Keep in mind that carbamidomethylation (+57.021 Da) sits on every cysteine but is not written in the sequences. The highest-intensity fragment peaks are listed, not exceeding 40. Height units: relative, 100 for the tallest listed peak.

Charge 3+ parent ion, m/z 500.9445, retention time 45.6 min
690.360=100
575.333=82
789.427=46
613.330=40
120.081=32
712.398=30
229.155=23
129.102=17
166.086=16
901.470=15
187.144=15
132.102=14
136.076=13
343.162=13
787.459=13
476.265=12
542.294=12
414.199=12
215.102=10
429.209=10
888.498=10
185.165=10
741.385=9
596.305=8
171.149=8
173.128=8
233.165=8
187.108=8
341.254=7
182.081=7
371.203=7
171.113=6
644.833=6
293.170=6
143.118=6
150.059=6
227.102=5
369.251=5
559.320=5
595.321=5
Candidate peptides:
- AKNDLAVVDVRIGM (0.99)
Modified residues: none
Formula: C64H113N19O20S
Monoisotopic mass: 1499.8130 Da
Mass error: -0.9 ppm
Backbone bonds with an ion: 8 of 13
Precursor neutral mass: 1499.812 Da
Peaks accounted for:
ion	m/z
int AV-CO	143.118
y1	150.059
int AV	171.113
int VD-CO	187.108
int VD	215.102
int NDL	343.162
int DVR	371.203
int NDLA	414.199
b4	429.209
y4	476.265
b5	542.294
y5	575.333
b6-H2O	595.321
b6-NH3	596.305
b6	613.330
y6	690.360
b7	712.398
y7	789.427
y8	888.498

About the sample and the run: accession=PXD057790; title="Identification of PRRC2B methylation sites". Biological source: Homo sapiens. Sample conditions: strain: HEK 293T; extract: chymotrypsin digest. enzyme=chymotrypsin. The instrument in this experiment was Q Exactive; ions were fragmented by HCD.